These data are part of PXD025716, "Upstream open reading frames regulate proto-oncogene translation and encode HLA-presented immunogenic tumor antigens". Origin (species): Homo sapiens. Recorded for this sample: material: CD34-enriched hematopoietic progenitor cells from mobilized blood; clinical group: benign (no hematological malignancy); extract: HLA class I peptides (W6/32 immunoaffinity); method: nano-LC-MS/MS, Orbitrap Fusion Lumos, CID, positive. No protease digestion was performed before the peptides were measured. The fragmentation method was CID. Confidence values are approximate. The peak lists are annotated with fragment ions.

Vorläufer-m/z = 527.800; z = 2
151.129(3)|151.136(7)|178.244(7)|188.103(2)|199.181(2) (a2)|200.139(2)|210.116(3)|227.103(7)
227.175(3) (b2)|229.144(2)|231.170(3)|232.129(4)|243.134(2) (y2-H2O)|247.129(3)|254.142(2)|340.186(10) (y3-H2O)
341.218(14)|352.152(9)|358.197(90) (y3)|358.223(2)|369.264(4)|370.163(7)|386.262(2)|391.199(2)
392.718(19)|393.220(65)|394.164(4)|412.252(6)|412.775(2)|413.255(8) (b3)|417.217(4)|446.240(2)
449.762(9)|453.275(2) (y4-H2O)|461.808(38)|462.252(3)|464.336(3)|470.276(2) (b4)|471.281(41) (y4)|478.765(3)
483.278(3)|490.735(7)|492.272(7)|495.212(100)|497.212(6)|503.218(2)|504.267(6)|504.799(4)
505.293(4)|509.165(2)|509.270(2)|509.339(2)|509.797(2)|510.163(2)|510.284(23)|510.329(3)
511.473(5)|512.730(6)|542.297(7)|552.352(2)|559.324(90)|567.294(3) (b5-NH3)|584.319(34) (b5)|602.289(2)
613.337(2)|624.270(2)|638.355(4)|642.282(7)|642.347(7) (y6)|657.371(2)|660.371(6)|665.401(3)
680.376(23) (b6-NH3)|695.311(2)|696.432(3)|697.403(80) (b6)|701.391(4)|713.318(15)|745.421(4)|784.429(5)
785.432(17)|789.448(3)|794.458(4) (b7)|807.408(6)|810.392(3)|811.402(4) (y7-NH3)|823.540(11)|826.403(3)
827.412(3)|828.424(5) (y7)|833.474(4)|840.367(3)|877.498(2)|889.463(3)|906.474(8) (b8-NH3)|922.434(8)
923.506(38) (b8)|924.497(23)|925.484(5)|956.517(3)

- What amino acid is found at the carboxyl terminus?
  The residue is leucine or isoleucine (L/I).

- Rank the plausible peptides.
  LLWGNLPEI
P(correct): 0.99

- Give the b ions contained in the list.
  b2, b3, b4, b5, b6, b7 and b8.